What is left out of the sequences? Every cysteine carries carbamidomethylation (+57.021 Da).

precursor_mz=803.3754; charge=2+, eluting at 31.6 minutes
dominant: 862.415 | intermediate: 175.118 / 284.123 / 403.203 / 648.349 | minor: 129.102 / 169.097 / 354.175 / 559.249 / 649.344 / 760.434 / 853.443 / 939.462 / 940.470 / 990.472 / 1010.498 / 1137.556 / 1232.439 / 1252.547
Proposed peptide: GGAPADFQPSFQGGGGR
Probability: 90%
Also possible: nothing close
Elemental formula: C69H100N22O23
Calculated mass: 1604.7332 Da
Measured neutral mass: 1604.736 Da
Peak identities: {"862.415": "y9", "284.123": "int. PAD", "175.118": "y1", "403.203": "y5", "990.472": "y10", "169.097": "int. AP", "559.249": "int. PADFQ", "354.175": "b5"}

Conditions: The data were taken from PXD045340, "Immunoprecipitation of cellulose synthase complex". Derived from Arabidopsis thaliana. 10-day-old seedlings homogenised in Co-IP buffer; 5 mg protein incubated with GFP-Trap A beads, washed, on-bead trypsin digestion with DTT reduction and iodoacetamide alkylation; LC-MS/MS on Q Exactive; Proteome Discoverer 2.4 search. Recorded for this sample: material: seedlings; genotype: expressing LTi6b-GFP; treatment: control bait LTi6b-GFP; time: 10 days old; extract: GFP-Trap immunoprecipitation, on-bead trypsin digest. The proteins underwent trypsin digestion. Spectra were acquired by HCD fragmentation; the instrument was Q Exactive.